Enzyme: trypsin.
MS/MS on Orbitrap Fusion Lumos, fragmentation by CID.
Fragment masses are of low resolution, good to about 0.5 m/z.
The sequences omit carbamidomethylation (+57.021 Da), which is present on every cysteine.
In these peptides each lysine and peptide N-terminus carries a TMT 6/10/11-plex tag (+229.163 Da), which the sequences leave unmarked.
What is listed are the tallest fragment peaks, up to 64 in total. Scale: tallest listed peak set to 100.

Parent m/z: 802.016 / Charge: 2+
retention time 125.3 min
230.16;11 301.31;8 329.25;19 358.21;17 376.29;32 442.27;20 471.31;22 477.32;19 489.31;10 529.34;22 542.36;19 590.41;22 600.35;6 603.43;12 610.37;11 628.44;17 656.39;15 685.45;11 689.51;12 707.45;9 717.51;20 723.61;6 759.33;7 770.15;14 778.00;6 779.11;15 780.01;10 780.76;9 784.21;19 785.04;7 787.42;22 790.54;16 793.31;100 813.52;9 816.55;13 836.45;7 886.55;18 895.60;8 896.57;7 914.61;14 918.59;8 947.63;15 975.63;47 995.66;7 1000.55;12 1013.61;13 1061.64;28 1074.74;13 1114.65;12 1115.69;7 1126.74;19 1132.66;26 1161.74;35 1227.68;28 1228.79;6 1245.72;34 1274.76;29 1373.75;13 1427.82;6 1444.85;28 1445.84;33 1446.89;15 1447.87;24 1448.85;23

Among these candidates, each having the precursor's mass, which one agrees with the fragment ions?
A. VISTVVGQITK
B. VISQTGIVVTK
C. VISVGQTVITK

C

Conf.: very high, 99%
Peak assignments:
m/z 301.31: a_1
m/z 329.25: b_1
m/z 358.21: y_1-H2O
m/z 376.29: y_1
m/z 442.27: b_2
m/z 477.32: y_2
m/z 529.34: b_3
m/z 590.41: y_3
m/z 600.35: a_4
m/z 610.37: b_4-H2O
m/z 628.44: b_4
m/z 685.45: b_5
m/z 689.51: y_4
m/z 790.54: y_5
m/z 793.31: precursor-H2O++
m/z 813.52: b_6
m/z 886.55: a_7
m/z 914.61: b_7
m/z 918.59: y_6
m/z 975.63: y_7
m/z 995.66: b_8-H2O
m/z 1013.61: b_8
m/z 1074.74: y_8
m/z 1126.74: b_9
m/z 1161.74: y_9
m/z 1227.68: b_10
m/z 1228.79: b_10 13C
m/z 1274.76: y_10